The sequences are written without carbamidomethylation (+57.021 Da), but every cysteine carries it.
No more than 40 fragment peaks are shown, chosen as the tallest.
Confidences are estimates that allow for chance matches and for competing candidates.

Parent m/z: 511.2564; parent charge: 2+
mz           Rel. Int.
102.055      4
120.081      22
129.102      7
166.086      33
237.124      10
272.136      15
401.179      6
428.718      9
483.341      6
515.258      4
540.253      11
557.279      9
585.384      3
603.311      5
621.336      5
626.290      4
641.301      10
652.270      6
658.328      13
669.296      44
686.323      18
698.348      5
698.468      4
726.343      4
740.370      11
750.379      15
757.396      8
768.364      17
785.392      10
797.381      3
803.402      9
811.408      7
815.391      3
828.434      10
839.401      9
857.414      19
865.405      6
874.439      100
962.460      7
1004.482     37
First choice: RDEREVAF - 0.99
Modifications: none | Bonds covered: 7 of 7 | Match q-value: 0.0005 | Organism: Caenorhabditis elegans | Observed mass: 1020.498 Da | Order not shown by the fragments: none
Peak identities:
- 669.296: b5-NH3
- 166.086: y1
- 120.081: imm F
- 686.323: b5
- 768.364: b6-NH3
- 750.379: y6
- 272.136: b2
- 658.328: a5
- 540.253: b4-NH3
- 237.124: y2
- 785.392: b6
- 839.401: b7-NH3
- 557.279: b4
- 428.718: b7 2+
- 757.396: a6
- 865.405: y7
- 401.179: b3
- 621.336: y5
- 102.055: imm E

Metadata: The sample is from Caenorhabditis elegans. Sample conditions: strain: syp-4::ha(ie29); gfp::cosa-1(meIs8); genotype: HA-tagged SYP-4, GFP-tagged COSA-1; material: meiotic nuclei from germline; time: young adult (48 hours after L1); medium: peptone-enriched nematode growth medium with E. coli OP50; treatment: bait: anti-HA antibody (SYP-4::HA); extract: anti-HA immunoprecipitation, in-gel digestion. The protease used was chymotrypsin.